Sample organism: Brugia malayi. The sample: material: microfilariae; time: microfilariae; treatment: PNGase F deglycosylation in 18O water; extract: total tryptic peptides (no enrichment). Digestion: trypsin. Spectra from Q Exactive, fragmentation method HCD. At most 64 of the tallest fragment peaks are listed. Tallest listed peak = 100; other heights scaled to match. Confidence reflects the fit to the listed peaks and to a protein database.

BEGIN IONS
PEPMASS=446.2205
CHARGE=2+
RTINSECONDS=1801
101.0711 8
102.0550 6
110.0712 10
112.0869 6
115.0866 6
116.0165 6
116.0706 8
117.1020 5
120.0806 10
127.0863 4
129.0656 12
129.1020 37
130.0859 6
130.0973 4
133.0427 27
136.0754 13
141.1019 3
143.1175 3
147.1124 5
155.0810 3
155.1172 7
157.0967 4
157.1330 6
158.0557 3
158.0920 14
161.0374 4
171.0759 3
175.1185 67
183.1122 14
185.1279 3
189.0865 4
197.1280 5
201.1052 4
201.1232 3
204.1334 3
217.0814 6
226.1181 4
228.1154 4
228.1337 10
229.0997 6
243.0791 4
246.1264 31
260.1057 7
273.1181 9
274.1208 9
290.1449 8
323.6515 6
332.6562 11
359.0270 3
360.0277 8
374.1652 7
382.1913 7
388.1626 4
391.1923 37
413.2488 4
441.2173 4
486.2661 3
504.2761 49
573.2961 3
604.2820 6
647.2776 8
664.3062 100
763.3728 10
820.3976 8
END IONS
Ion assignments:
y1 +R	175.1185
y2 +D	290.1449
y3 +T	391.1923
y4 +L	504.2761
y5 +C(cam)	664.3062
y5++	332.6562
y6 +V	763.3728
y6++	382.1913
y7 +G	820.3976
b2 +AG	129.0656
b3 +V	228.1337
b4 +C(cam)	388.1626
y1-NH3	158.0920
y2-NH3	273.1181
y3-NH3	374.1652
y4-H2O	486.2661
y5-NH3	647.2776
y5-H2O++	323.6515
a2	101.0711
internal GV-CO	129.1020
internal GV	157.0967
internal TD-CO	189.0865
internal TD	217.0814
internal C(cam)L-CO	246.1264
internal VC(cam)	260.1057
internal C(cam)L	274.1208
imm(R-NH3)	112.0869
imm(C(cam))	133.0427
Rank 1: AGVC(cam)LTDR
Probability correct: 99%
Other contenders: n/a
Modified residues: carbamidomethylation on C4 | Formula: C35H62N12O13S | Theoretical neutral mass: 890.4280 Da | Error: -1.7 ppm | Matched intensity: 72% | Cleavages seen: 7 of 7 | Protein match: Bm7560 (Bm7560, A0A0K0JSW5) | Position in protein: 44-51 | Measured neutral mass: 890.426 Da | Order taken from the database: none